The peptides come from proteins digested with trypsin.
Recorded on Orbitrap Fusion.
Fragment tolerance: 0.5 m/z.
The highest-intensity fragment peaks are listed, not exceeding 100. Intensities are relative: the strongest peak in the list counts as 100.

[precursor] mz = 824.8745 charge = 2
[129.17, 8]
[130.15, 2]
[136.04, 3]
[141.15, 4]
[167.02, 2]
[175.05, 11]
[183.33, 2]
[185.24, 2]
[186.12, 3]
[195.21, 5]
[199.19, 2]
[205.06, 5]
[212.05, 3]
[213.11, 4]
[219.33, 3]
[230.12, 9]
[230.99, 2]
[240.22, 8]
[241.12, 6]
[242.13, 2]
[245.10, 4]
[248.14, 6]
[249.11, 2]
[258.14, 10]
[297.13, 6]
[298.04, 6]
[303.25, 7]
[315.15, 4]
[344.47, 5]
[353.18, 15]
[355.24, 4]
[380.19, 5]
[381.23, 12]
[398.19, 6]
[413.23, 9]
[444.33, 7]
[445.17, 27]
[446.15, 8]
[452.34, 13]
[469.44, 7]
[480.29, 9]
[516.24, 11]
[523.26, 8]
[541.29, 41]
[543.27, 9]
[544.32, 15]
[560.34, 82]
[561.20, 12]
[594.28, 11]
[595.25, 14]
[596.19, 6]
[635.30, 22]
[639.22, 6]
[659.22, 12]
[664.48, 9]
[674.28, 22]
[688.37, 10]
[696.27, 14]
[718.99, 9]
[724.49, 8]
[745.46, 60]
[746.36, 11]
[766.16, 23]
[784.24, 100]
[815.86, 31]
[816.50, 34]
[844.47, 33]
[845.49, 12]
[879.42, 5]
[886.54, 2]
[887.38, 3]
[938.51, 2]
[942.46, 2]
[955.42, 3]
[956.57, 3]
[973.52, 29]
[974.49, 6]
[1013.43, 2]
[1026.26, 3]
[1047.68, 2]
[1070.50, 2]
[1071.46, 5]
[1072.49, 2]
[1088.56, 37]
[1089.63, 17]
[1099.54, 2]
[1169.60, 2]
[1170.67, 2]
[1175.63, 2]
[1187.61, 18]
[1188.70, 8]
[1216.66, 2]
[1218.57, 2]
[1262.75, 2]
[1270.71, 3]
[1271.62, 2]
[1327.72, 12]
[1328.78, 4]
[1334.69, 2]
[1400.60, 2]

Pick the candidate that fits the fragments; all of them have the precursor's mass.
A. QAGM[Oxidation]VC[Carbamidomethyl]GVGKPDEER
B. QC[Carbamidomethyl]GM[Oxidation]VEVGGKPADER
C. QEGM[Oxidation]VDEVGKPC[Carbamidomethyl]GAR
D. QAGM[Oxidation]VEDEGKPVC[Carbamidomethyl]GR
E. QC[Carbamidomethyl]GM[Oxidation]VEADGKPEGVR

The answer is C.

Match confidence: confident
Ion assignments: 560.34 y5 | 745.46 y7 | 1088.56 y10 | 844.47 y8 | 815.86 precursor-H2O++ | 973.52 y9 | 445.17 b4-NH3 | 1187.61 y11 | 1089.63 y10 isotope | 544.32 b5-NH3 | 696.27 y13++ | 845.49 y8 isotope | 659.22 b6-NH3 | 746.36 y7 isotope | 175.05 y1 | 258.14 b2 | 688.37 y6 | 230.12 a2 | 543.27 b5-H2O or y5-NH3 | 446.15 b4-NH3 isotope | 1188.70 y11 isotope | 240.22 b2-H2O | 444.33 b4-H2O | 303.25 y3 | 974.49 y9 isotope | 297.13 b3-H2O | 315.15 b3 | 956.57 y9-NH3 | 955.42 y9-H2O | 887.38 b8-NH3 | 1170.67 y11-NH3 | 886.54 b8-H2O | 1070.50 y10-H2O